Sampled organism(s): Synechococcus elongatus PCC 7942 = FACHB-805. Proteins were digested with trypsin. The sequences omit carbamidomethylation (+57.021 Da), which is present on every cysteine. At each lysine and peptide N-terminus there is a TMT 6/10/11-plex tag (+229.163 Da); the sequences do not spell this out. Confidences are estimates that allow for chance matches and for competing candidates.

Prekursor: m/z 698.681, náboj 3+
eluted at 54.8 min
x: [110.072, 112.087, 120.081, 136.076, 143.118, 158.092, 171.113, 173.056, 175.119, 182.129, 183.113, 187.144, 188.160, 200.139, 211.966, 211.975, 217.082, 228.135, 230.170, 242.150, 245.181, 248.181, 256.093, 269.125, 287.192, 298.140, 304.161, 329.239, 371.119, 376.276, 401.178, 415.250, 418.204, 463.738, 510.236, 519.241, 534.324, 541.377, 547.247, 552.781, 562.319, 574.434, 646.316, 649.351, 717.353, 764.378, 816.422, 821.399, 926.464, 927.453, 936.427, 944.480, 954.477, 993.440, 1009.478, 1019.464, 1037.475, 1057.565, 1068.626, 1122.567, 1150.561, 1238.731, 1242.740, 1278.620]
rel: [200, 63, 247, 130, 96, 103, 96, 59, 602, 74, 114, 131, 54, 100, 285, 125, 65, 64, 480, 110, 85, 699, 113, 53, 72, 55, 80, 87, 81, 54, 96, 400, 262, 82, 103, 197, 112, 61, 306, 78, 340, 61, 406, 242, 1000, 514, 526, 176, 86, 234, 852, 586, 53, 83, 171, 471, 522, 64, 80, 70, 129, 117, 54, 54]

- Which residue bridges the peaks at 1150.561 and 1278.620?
  The match is glutamine (Q): gap 128.059, residue mass 128.059.

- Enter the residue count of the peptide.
  Residue count: 17.

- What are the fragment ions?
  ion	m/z
y1 +R	175.12
y2 +E	304.16
y3 +N	418.20
y4 +E	547.25
y5 +V	646.32
y6 +A	717.35
y7 +V	816.42
y8 +Q	944.48
y9 +I	1057.57
b1 +G	287.19
b2 +Q	415.25
b3 +F	562.32
b4 +S	649.35
b5 +D	764.38
b6 +G	821.40
b7 +D	936.43
b8 +T	1037.48
b9 +I	1150.56
b10 +Q	1278.62
y1-NH3	158.09
y3-NH3	401.18
y8-H2O	926.46
y8-NH3	927.45
y8-H2O^2+	463.74
b8-H2O	1019.46
a3	534.32
a8	1009.48
a9	1122.57
int(VA-CO)	143.12
int(VA)	171.11
int(DG)	173.06
int(QV-CO)	200.14
int(DT)	217.08
int(QV)	228.14
int(IQ)	242.15
imm R-NH3	112.09
imm F	120.08
cleaved tag	230.17

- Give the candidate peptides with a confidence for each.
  {"GQFSDGDTIQVAVENER": 0.99}